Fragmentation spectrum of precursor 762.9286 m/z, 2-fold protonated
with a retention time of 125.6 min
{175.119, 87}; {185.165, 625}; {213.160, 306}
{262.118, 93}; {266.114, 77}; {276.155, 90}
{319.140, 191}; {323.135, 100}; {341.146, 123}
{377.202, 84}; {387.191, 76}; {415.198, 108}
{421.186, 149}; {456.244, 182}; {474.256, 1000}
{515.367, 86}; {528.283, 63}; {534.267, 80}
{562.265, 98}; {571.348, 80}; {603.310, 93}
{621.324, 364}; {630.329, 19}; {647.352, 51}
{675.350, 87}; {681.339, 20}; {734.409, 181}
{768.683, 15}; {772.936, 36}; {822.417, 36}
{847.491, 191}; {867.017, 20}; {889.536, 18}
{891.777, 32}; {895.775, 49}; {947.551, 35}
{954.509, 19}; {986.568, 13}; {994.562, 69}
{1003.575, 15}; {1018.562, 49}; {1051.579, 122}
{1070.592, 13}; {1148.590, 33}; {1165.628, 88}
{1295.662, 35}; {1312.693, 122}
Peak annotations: 474.256 is y4, 185.165 is a2, 621.324 is y5, 213.160 is b2, 319.140 is internal FNG, 847.491 is y7, 456.244 is y4-H2O, 734.409 is y6, 1312.693 is y11, 262.118 is internal FN, 603.310 is y5-H2O, 276.155 is y2, 1165.628 is y10, 377.202 is y3, 994.562 is y8, 1295.662 is y11-NH3, 1148.590 is y10-NH3
Proposed peptide: IVFNGFLLFPTEK
Chance of being right: 99%
Modifications: none; Molecular formula: C76H113N15O18; Calculated mass: 1523.8388 Da; Intensity explained: 68%; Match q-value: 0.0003; Protein's organism: Salmo salar; Stretches of unproven order: I1-V2, N4-G5, E12-K13

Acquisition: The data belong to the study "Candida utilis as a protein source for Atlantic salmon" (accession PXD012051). The sample was sourced from Salmo salar. Conditions of this sample: material: blood plasma. The peptides come from proteins digested with trypsin. The instrument was Q Exactive.